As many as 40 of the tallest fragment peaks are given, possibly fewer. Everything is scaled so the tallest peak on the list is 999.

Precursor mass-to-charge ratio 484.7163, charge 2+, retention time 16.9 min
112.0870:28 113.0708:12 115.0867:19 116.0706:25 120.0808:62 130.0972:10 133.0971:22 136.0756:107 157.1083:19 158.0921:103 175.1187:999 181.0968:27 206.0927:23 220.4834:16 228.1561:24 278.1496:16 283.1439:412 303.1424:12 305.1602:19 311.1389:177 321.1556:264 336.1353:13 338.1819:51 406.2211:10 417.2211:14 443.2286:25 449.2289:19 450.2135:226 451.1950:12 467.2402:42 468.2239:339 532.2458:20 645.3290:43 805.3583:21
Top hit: YC[Carbamidomethyl]LDNGAR, probability 0.99
Mods: carbamidomethylation on C2
Molecular formula: C39H61N13O14S
Theoretical neutral mass: 967.4182 Da
Explained intensity: 42%
Bonds covered: 5 of 7
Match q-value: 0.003
Species: Equus caballus
Stretches of unproven order: N5-A7
Peak annotations:
112.09 → Imm-R-NH3
136.08 → Imm-Y
157.11 → y1-H2O
158.09 → y1-NH3
175.12 → y1
417.22 → y4
532.25 → y5
645.33 → y6
805.36 → y7

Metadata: Sample from Equus caballus. Paired proteomic comparison of seminal plasma and spermatozoa fractions obtained from the same ejaculates of adult stallions. The aim is to compare abundance-based functional specialization between the two semen compartments. Recorded for this sample: material: seminal plasma. Cleavage enzyme: trypsin. MS instrument: Q Exactive HF | fragmentation: HCD.